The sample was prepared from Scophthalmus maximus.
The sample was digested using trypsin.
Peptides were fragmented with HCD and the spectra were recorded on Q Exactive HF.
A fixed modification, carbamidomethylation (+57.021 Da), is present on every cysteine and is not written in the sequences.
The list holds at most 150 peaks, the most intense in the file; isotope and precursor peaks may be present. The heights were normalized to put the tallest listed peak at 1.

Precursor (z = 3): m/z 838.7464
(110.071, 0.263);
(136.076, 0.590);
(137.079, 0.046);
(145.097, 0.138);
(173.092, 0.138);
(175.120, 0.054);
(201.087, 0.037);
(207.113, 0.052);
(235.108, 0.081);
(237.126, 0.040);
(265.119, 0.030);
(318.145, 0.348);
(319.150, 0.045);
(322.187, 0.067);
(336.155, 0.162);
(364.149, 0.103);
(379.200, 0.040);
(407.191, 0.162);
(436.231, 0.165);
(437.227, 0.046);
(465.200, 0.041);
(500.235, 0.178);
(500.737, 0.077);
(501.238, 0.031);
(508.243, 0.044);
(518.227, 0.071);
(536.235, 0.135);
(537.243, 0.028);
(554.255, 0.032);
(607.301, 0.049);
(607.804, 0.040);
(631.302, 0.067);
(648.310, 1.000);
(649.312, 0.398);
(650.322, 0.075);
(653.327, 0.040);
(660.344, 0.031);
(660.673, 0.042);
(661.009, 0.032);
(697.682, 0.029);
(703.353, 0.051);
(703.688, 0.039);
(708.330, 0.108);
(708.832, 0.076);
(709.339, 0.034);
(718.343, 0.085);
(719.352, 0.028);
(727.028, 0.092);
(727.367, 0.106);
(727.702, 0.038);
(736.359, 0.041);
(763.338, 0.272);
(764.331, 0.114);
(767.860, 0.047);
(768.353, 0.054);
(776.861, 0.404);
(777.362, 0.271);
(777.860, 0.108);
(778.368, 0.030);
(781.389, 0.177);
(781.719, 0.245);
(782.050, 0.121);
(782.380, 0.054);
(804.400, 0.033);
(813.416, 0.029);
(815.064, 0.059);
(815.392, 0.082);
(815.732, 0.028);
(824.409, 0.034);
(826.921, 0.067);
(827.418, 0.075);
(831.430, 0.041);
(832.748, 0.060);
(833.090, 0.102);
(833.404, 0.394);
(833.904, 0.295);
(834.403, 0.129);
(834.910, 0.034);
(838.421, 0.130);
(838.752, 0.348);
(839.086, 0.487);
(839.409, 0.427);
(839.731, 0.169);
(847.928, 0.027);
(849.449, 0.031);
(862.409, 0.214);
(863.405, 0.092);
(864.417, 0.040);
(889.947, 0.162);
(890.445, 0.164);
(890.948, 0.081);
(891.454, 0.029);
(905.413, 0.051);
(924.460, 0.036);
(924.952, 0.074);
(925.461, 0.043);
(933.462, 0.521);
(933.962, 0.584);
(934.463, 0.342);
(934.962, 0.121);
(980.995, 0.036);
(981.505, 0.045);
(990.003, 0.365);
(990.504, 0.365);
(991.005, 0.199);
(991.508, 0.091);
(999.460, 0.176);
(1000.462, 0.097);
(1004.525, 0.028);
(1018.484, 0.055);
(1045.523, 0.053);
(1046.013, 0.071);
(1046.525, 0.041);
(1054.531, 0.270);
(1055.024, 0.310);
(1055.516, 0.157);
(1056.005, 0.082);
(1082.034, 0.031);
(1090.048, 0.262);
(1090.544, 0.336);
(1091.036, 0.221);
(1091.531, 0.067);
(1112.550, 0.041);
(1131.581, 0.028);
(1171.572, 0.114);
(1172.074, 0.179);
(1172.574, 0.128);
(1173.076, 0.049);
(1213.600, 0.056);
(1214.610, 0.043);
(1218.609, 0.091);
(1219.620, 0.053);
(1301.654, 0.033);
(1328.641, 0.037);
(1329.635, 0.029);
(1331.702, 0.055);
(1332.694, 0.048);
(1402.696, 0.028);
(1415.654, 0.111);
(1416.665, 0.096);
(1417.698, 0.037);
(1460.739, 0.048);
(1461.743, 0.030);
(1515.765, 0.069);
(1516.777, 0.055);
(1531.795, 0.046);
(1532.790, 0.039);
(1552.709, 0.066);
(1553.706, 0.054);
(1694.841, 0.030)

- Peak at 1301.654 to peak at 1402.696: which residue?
  That is a gap of 101.042, so it matches threonine (T) (residue mass 101.048).

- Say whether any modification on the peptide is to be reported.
  Nope.

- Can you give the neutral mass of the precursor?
  It is 2513.217 Da, since (m/z − 1.00728) × 3 gives that value.

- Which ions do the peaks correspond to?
  175.120 (y1), 322.187 (y2), 436.231 (y3), 648.310 (y5), 763.338 (y6), 862.409 (y7), 999.460 (y8), 500.235 (y8 2+), 1112.550 (y9), 1213.600 (y10), 607.301 (y10 2+), 1328.641 (y11), 1415.654 (y12), 708.330 (y12 2+), 1552.709 (y13), 776.861 (y13 2+), 833.404 (y14 2+), 889.947 (y15 2+), 933.462 (y16 2+), 990.003 (y17 2+), 1054.531 (y18 2+), 1090.048 (y19 2+), 727.028 (y19 3+), 1171.572 (y20 2+), 781.389 (y20 3+), 815.064 (y21 3+), 173.092 (b2), 336.155 (b3), 407.191 (b4), 536.235 (b5), 736.359 (b7), 1301.654 (b12), 1402.696 (b13), 1515.765 (b14), 826.921 (b15 2+), 767.860 (y13-H2O 2+), 768.353 (y13-NH3 2+), 824.409 (y14-H2O 2+), 924.460 (y16-H2O 2+), 980.995 (y17-H2O 2+), 1045.523 (y18-H2O 2+), 318.145 (b3-H2O), 518.227 (b5-H2O), 631.302 (b6-H2O), 718.343 (b7-H2O), 831.430 (b8-H2O), 924.952 (b17-H2O 2+), 145.097 (a2), 379.200 (a4), 508.243 (a5), 832.748 (prec-H2O 3+), 838.752 (prec 3+), 201.087 (int(AE)), 207.113 (int(YA-CO)), 235.108 (int(YA)), 237.126 (int(TY-CO)), 265.119 (int(TY)), 364.149 (int(YAE)), 465.200 (int(TYAE)), 110.071 (imm. H), 136.076 (imm. Y), 137.079 (imm. Y iso1), 319.150 (b3-H2O iso1), 500.737 (y8 2+ iso1), 501.238 (y8 2+ iso2), 537.243 (b5 iso1), 607.804 (y10 2+ iso1), 649.312 (y5 iso1), 708.832 (y12 2+ iso1), 709.339 (y12 2+ iso2), 719.352 (b7-H2O iso1), 727.367 (y19 3+ iso1), 727.702 (y19 3+ iso2), 777.362 (y13 2+ iso1), 777.860 (y13 2+ iso2), 778.368 (y13 2+ iso3), 781.719 (y20 3+ iso1), 782.050 (y20 3+ iso2), 782.380 (y20 3+ iso3), 815.392 (y21 3+ iso1), 815.732 (y21 3+ iso2), 827.418 (b15 2+ iso1), 833.090 (prec-H2O 3+ iso1), 833.904 (y14 2+ iso1), 834.403 (y14 2+ iso2), 834.910 (y14 2+ iso3), 839.086 (prec 3+ iso1), 890.445 (y15 2+ iso1), 890.948 (y15 2+ iso2), 891.454 (y15 2+ iso3), 925.461 (b17-H2O 2+ iso1), 933.962 (y16 2+ iso1), 934.463 (y16 2+ iso2), 934.962 (y16 2+ iso3), 981.505 (y17-H2O 2+ iso1), 990.504 (y17 2+ iso1), 991.005 (y17 2+ iso2), 991.508 (y17 2+ iso3), 1000.462 (y8 iso1), 1055.024 (y18 2+ iso1), 1055.516 (y18 2+ iso2), 1090.544 (y19 2+ iso1), 1172.074 (y20 2+ iso1), 1172.574 (y20 2+ iso2), 1173.076 (y20 2+ iso3), 1214.610 (y10 iso1), 1329.635 (y11 iso1), 1416.665 (y12 iso1), 1516.777 (b14 iso1), 1553.706 (y13 iso1)

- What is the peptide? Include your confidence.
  {"ATYAELSILHSDTLHVDPDNFR": "99%"}